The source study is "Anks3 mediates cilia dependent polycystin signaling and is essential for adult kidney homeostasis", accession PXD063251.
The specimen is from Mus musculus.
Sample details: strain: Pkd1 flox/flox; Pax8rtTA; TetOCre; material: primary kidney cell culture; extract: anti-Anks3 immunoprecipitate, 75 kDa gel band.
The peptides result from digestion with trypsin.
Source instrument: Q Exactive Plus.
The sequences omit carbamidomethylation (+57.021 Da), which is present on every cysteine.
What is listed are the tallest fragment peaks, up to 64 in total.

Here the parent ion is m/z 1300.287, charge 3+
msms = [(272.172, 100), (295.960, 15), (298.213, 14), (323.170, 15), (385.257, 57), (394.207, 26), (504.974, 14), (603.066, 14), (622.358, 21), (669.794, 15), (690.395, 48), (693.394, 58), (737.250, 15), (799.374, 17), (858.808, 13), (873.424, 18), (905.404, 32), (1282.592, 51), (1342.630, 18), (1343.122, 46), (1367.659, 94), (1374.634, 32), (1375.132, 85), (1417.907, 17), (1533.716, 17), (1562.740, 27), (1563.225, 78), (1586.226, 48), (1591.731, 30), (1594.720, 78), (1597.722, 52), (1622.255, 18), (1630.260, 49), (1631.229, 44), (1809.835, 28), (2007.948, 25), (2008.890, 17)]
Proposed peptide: TVVGPSVAPGNTAPSPSSPTSPTPDGTASSEM[Oxidation]NNPHAIPR
Confidence: 0.90
Modified residues: oxidation on M32
Formula: C163H260N48O61S
Theoretical neutral mass: 3897.8439 Da
Backbone bonds with an ion: 10 of 39
Species: Mus musculus
Peak annotations:
272.172: y_2
385.257: y_3
690.395: y_6
1597.722: y_15
799.374: y_15^2
1809.835: y_17
905.404: y_17^2
2007.948: y_19
1282.592: y_25^2
1374.634: y_27^2
1594.720: y_32^2
1630.260: y_33^2
394.207: y_7-NH3^2
1342.630: y_27-CH4SO^2
1562.740: y_32-CH4SO^2
1586.226: y_32-NH3^2
622.358: b_7-H2O
693.394: b_8-H2O
1343.122: y_27-CH4SO^2 isotope
1375.132: y_27^2 isotope